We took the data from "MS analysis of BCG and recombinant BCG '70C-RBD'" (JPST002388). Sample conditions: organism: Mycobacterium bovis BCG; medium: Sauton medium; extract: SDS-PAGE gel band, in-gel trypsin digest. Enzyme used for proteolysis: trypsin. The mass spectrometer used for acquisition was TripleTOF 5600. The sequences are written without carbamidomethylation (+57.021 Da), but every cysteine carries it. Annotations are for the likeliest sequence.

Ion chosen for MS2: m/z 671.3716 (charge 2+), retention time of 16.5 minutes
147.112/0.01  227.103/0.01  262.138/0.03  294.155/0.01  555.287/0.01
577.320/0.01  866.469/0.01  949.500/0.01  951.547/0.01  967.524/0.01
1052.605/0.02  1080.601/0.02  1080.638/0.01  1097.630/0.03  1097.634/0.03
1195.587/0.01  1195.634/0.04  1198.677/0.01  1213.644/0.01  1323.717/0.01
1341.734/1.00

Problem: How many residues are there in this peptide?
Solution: 12 residues long.

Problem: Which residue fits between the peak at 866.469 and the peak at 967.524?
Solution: Difference 101.055, in line with threonine (T) (residue mass 101.048).

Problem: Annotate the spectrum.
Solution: 147.11 (y1 +K), 262.14 (y2 +D), 577.32 (y5 +TTL), 1097.63 (y10), 1198.68 (y11 +T), 555.29 (b5), 866.47 (b8 +PLT), 967.52 (b9 +T), 1080.60 (b10 +L), 1195.63 (b11 +D), 227.10 (b2-H2O), 949.50 (b9-H2O), 1052.61 (a10), 1341.73 (parent)

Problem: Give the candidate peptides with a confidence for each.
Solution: (+42.01)-TTPGRPLTTLDK - 99%

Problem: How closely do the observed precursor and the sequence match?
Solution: We calculate m/z 671.3723, so the error is -1.0 ppm.

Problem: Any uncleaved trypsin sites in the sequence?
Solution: No.

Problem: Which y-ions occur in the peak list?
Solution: y1, y2, y5, y10 and y11.

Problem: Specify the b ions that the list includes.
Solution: b5, b8, b9, b10 and b11.